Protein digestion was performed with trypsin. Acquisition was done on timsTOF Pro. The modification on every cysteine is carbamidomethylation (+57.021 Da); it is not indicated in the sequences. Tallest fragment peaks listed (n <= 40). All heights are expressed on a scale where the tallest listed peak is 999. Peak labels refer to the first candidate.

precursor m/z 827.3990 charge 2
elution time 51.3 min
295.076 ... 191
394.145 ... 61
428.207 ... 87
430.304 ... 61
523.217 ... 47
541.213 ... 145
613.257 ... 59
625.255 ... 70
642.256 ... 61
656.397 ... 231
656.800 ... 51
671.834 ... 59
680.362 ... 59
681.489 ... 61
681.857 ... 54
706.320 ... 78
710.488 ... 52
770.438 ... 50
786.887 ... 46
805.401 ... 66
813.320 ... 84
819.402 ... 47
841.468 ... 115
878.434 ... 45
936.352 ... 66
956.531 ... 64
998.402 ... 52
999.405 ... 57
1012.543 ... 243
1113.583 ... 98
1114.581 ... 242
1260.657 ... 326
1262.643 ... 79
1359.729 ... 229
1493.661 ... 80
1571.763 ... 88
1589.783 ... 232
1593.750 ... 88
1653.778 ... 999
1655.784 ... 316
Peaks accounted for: b2 (295.076), b3 (394.145), y4 (430.304), b4 (541.213), b5 (642.256), y6 (656.397), y13^2+ (680.362), y7 (770.438), b7 (813.320), y8 (841.468), b9 (998.402), b9 isotope (999.405), y10 (1012.543), y11 (1113.583), y12 (1260.657), y13 (1359.729)
Call: M[Oxidation]M[Oxidation]VFTGNANPELGLK 99%
Modified residues: oxidation on M1 and oxidation on M2 | Formula: C71H116N18O23S2 | Calculated monoisotopic mass: 1652.7902 Da | Precursor error: -4.1 ppm | Cleavages seen: 8 of 14 | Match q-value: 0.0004 | Order not shown by the fragments: G6-N7, P10-E11, L12-K15